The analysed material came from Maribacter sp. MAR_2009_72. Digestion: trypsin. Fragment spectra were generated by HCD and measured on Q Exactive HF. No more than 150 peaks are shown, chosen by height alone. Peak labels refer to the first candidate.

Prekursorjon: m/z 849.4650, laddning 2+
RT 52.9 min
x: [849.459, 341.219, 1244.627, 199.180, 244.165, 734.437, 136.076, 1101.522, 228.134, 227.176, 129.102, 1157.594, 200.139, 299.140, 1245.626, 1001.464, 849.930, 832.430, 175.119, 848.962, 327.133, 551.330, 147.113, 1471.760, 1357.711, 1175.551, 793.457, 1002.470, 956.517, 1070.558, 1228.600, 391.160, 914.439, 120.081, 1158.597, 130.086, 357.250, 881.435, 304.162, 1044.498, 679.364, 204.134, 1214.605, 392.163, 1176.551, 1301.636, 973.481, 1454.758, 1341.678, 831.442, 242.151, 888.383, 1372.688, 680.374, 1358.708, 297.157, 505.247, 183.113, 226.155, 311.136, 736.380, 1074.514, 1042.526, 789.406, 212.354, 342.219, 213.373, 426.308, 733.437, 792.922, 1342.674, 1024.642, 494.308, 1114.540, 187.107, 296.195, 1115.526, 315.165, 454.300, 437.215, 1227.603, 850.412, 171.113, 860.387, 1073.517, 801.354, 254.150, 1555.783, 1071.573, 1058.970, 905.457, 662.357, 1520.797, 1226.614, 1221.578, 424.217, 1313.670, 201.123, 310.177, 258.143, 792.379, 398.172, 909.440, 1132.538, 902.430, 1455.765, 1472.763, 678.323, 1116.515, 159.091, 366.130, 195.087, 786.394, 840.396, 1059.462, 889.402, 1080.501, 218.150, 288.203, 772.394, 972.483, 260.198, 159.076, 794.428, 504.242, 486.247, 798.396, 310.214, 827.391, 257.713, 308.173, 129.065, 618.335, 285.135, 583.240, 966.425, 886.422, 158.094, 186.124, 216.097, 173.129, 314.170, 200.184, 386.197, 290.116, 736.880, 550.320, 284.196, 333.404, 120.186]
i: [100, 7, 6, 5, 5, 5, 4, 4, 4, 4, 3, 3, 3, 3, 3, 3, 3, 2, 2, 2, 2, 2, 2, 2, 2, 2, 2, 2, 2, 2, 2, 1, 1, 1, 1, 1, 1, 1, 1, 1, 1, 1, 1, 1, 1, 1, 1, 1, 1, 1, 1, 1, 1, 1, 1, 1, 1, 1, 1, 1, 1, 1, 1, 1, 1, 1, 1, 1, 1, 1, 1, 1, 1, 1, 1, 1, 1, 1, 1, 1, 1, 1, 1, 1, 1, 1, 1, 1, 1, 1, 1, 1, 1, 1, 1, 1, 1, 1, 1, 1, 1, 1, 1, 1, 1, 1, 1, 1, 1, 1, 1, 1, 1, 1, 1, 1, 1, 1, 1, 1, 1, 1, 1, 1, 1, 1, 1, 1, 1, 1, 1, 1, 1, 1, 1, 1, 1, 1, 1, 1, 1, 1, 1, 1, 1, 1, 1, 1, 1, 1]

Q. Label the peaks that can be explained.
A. 129.102 [y1-H2O], 130.086 [y1-NH3], 136.076 [immonium Y], 147.113 [y1], 173.129 [internal LS-CO], 183.113 [internal LS-H2O], 195.087 [internal GH], 199.180 [a2], 200.139 [internal LN-CO], 200.184 [a2 13C], 201.123 [internal LS], 226.155 [y2-H2O], 227.176 [b2], 228.134 [internal LN], 244.165 [y2], 297.157 [internal NLS-H2O], 308.173 [internal GHL], 315.165 [internal NLS], 341.219 [b3], 342.219 [b3 13C], 357.250 [y3], 426.308 [a4], 437.215 [internal LEGH], 454.300 [b4], 494.308 [y4], 551.330 [y5], 662.357 [y6-H2O], 679.364 [y12^2], 736.380 [y13^2], 736.880 [y13^2 13C], 792.922 [y14^2], 793.457 [y7], 849.459 [precursor^2], 956.517 [y8], 1070.558 [y9], 1157.594 [y10], 1158.597 [y10 13C], 1226.614 [y11-H2O], 1227.603 [y11-NH3], 1244.627 [y11], 1245.626 [y11 13C], 1341.678 [b12], 1342.674 [b12 13C], 1357.711 [y12], 1358.708 [y12 13C], 1454.758 [b13], 1455.765 [b13 13C], 1471.760 [y13], 1472.763 [y13 13C]

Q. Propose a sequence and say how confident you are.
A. ILNLSSNYLEGHLPK
How sure: very high

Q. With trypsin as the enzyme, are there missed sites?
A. Missed sites: 0.

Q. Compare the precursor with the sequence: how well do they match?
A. We calculate m/z 849.4647, so the error is +0.4 ppm.

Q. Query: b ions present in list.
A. b2, b3, b4, b12 and b13.